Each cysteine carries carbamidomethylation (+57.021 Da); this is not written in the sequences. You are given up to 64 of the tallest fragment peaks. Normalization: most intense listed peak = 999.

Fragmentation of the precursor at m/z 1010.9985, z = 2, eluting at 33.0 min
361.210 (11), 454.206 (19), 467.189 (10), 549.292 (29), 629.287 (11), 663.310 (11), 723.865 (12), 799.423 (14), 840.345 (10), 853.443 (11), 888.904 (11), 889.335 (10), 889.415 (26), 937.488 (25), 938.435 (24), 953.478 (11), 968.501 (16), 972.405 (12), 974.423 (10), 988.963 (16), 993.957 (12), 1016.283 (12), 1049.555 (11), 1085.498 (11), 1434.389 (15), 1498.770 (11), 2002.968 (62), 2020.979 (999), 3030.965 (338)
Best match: DNSQNYIHIHIHSTDVK
Reliability: high, 90%
Alternatives: none
Mods: none; Formula: C87H133N27O29; Mass error: +3.1 ppm; Explained intensity: 62%; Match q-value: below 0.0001; Measured neutral mass: 2019.982 Da; Residues whose order the peaks leave open: N2-H8, I11-H12, S13-T14, D15-K17
Peak annotations: y3 (361.210); y5 (549.292); y7 (799.423); y16 2+ (953.478); b8 (972.405); y9 (1049.555); b9 (1085.498); precursor (2020.979)

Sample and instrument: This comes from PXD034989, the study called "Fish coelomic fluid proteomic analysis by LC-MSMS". Digestion: trypsin. Note that the instrument was timsTOF Pro.